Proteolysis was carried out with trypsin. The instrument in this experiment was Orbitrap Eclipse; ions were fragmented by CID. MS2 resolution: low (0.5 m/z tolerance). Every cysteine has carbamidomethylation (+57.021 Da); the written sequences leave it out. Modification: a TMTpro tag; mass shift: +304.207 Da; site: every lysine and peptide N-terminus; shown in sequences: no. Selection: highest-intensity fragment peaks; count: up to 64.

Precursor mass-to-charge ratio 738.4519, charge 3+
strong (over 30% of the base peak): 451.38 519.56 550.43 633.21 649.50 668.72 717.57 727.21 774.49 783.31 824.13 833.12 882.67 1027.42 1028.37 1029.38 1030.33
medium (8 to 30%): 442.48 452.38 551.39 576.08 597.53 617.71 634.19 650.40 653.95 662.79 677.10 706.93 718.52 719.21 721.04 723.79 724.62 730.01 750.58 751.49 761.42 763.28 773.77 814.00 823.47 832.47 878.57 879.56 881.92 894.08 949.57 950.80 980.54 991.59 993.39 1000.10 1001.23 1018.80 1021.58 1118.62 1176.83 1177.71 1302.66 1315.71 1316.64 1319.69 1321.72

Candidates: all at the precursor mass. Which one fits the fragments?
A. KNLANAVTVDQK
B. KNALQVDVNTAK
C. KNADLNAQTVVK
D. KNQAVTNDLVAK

KNADLNAQTVVK, choice C.

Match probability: 99%
Marked peaks:
* 451.38 = y1
* 550.43 = y2
* 649.50 = y3
* 750.58 = y4
* 878.57 = y5
* 949.57 = y6
* 1176.83 = y8
* 519.56 = b4^2
* 576.08 = b5^2
* 633.21 = b6^2
* 668.72 = b7^2
* 783.31 = b9^2
* 832.47 = b10^2
* 881.92 = b11^2
* 823.47 = a2 or b10-H2O^2
* 452.38 = y1+i
* 551.39 = y2+i
* 650.40 = y3+i
* 751.49 = y4+i
* 1177.71 = y8+i